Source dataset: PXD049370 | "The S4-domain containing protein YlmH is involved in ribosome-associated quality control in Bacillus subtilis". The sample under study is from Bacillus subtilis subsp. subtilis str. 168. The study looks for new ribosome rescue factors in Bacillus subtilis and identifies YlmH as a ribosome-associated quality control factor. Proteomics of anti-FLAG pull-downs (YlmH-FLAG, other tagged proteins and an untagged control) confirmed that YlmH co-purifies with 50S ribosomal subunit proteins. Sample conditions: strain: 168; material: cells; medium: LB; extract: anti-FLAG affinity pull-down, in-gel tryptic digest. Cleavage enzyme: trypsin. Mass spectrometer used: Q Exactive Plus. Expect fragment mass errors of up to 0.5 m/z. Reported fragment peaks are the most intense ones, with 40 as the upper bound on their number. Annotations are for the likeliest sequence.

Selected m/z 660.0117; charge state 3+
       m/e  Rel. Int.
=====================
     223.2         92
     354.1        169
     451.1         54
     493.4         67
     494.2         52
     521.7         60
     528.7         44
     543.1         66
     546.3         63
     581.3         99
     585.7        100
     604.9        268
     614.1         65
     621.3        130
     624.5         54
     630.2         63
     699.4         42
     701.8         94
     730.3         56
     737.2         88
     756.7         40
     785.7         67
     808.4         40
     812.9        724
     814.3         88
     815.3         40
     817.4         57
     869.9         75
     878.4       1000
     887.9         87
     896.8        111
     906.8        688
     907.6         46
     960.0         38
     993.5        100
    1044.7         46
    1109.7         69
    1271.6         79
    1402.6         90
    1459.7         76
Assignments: 223.2 y2 | 354.1 y3 or b4 | 451.1 b5 | 493.4 b11^2 | 521.7 b12^2 | 581.3 y5 | 585.7 b13^2 | 621.3 b14^2 | 630.2 b7-NH3 | 699.4 b16^2 | 737.2 y7 | 756.7 b17^2 | 808.4 y8 | 812.9 b18^2 | 878.4 b19^2 | 906.8 b20^2 | 993.5 y10
Proposed sequence: ANPAPPVGPALGQAGVNIMGF, high
PTMs: none | Formula: C89H140N24O25S | Mass error: -0.5 ppm | Intensity explained: 67% | Backbone bonds with an ion: 10 of 20 | Precursor neutral mass: 1977.013 Da | Specificity: one end was not made by the enzyme | Residues whose order the peaks leave open: A1-P5, P6-L11, G15-V16